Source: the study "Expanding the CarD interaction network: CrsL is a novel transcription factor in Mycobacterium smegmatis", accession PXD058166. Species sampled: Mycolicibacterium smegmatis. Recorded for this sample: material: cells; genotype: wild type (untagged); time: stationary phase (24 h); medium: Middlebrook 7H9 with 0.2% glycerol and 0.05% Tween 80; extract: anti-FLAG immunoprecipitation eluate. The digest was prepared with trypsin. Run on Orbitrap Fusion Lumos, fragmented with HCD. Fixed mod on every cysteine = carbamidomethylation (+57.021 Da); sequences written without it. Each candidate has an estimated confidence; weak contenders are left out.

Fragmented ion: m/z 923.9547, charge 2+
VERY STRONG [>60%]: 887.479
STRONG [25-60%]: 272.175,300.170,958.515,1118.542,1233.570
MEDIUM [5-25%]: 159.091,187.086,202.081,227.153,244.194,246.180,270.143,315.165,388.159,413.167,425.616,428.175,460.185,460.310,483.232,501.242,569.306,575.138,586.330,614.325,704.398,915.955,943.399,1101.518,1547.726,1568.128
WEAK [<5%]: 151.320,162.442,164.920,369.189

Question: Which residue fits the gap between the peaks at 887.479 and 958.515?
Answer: The spacing comes out at 71.036. That corresponds to alanine (A), residue mass 71.037.

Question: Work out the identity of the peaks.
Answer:
y2 +VK 246.180
y4 +TL 460.310
y8 887.479
y9 +A 958.515
y10 +C 1118.542
y11 +D 1233.570
y14 +SNL 1547.726
b2 +LW 300.170
b4 +SN 501.242
b5 +L 614.325
y10-NH3 1101.518
b3-H2O 369.189
b4-H2O 483.232
b8-NH3 943.399
a2 272.175
a5 586.330
int SN 202.081
int SNL 315.165
int WSN 388.159
int PSNE 428.175
int LDCA 460.185
imm W 159.091

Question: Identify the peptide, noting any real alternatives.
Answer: {"LWSNLDCAPSNETLVK": "confident, 99%"}

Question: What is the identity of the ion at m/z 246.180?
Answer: m/z 246.180: y2, the last 2 residues (VK), charge 1+.

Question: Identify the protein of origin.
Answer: Conserved membrane protein (MSMEI_5921, I7GG26), residues 167 to 182 (other genes whose proteins hold it: 1).